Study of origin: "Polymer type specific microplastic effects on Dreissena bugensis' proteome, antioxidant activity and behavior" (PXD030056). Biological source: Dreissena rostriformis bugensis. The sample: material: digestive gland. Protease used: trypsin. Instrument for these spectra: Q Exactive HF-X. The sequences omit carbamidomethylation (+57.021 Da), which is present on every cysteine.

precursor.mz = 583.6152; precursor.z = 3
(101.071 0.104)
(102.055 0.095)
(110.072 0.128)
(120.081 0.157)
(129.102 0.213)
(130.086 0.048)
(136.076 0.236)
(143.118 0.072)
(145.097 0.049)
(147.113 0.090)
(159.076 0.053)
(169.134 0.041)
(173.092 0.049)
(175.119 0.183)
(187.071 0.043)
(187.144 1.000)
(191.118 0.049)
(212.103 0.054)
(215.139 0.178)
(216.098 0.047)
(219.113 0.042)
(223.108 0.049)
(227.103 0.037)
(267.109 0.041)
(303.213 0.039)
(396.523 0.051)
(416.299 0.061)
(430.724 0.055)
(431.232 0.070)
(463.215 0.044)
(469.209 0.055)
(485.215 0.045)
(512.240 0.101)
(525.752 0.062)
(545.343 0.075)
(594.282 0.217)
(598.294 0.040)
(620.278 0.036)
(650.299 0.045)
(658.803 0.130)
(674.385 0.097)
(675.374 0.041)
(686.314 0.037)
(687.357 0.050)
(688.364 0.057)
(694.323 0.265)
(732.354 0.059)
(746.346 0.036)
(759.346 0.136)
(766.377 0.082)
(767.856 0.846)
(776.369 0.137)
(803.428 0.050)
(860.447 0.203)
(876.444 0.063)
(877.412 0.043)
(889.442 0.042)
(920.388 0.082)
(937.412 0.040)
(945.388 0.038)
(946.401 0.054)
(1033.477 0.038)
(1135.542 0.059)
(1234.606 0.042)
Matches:
* TIFAEHLSEECTRR (99%)
Molecular formula: C73H117N23O25S
Error: -4.2 ppm
Matched intensity: 58%
Protein match: Ribosomal protein L3 (DPMN_024036, A0A9D4LP06)
Position in protein: 104-117
Residues whose order the peaks leave open: T1-I2, S8-R13
Ions assigned: 175.119 is y1 | 937.412 is y7 | 469.209 is y7++ | 525.752 is y8++ | 594.282 is y9++ | 658.803 is y10++ | 694.323 is y11++ | 463.215 is y11+++ | 767.856 is y12++ | 512.240 is y12+++ | 215.139 is b2 | 920.388 is y7-NH3 | 1033.477 is y8-NH3 | 759.346 is y12-NH3++ | 187.144 is a2 | 191.118 is FA-CO internal | 219.113 is FA internal | 267.109 is EH internal | 485.215 is FAEH internal | 102.055 is imm E | 110.072 is imm H | 120.081 is imm F